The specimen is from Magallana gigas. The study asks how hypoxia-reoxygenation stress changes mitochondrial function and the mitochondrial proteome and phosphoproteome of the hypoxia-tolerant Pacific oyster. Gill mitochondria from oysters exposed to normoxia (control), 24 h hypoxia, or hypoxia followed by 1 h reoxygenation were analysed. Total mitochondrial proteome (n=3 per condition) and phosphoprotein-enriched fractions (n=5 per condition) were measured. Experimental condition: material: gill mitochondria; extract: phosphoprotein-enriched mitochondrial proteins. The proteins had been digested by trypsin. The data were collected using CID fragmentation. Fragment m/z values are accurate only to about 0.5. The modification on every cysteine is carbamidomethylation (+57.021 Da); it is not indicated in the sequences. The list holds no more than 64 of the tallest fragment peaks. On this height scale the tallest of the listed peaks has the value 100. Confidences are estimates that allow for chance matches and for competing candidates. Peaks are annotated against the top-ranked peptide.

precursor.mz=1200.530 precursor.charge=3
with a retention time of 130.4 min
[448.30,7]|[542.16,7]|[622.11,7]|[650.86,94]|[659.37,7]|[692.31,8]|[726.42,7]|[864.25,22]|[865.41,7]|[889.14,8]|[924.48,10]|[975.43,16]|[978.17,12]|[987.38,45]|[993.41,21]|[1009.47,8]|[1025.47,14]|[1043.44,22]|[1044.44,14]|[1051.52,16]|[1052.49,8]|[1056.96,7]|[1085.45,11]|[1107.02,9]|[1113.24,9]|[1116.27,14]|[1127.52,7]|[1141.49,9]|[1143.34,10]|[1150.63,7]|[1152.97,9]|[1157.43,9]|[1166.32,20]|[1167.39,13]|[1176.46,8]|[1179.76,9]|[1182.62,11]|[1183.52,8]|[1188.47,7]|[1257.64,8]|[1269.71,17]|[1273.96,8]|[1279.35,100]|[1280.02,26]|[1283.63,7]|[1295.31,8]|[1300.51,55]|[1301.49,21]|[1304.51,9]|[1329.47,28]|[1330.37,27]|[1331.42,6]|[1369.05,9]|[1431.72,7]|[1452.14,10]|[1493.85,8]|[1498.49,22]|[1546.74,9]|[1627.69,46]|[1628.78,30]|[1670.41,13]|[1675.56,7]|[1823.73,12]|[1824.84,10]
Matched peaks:
448.30 → y4
650.86 → y12^2
692.31 → y6
864.25 → y8
865.41 → y8 M+1
889.14 → y16^2
924.48 → b9-H2O
975.43 → y9-H2O
987.38 → y18^2
993.41 → y9
1025.47 → b10-H2O
1043.44 → b10
1044.44 → b10 M+1
1051.52 → y19^2
1085.45 → b20^2
1141.49 → b21-H2O^2
1150.63 → b21^2
1166.32 → y21^2
1269.71 → b12
1279.35 → y23^2
1283.63 → y12-NH3
1295.31 → b24-H2O^2
1300.51 → y12
1301.49 → y12 M+1
1304.51 → b24^2
1329.47 → y24^2
1369.05 → b25^2
1431.72 → y13
1498.49 → b14
1546.74 → y14
1627.69 → b15
1628.78 → b15 M+1
1675.56 → y15
1823.73 → b17
1824.84 → b17 M+1
Potential peptides:
* LGLGIDEDETPETQEPVTEDMPPLEGDEDDASR, 0.90
Mods: none
Formula: C148H231N37O65S
Explained intensity: 72%
Backbone bonds with an ion: 14 of 32
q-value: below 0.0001